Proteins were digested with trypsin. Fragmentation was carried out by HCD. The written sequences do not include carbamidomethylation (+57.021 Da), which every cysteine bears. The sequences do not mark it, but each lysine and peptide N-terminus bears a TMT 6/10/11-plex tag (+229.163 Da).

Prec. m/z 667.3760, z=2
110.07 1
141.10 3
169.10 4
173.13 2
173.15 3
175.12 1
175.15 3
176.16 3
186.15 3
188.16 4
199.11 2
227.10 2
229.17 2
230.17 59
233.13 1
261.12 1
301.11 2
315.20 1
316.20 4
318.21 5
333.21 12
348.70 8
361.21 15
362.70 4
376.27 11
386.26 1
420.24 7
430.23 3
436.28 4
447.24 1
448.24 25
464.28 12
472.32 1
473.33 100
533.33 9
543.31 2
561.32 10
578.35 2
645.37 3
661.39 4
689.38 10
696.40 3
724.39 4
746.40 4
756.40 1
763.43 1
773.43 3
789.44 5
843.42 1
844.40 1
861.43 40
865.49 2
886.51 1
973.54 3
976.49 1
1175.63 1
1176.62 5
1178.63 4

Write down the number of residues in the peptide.
8 residues in total.

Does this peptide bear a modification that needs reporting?
Nope.

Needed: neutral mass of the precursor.
A neutral mass of 1332.737 Da follows from (m/z − 1.00728) × 2.

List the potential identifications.
  MSIQGDPK (very high, 99%)

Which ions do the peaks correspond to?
{"230.17": "whole tag", "301.11": "int QGD", "333.21": "a1", "361.21": "b1", "376.27": "y1", "420.24": "a2", "430.23": "b2-18", "448.24": "b2", "473.33": "y2", "533.33": "a3", "543.31": "b3-18", "561.32": "b3", "645.37": "y4", "661.39": "a4", "689.38": "b4", "746.40": "b5", "756.40": "y5-17", "773.43": "y5", "843.42": "b6-18", "844.40": "b6-17", "861.43": "b6", "886.51": "y6", "973.54": "y7"}

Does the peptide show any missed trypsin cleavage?
Missed cleavages: none.

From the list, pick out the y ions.
y1, y2, y4, y5, y6 and y7.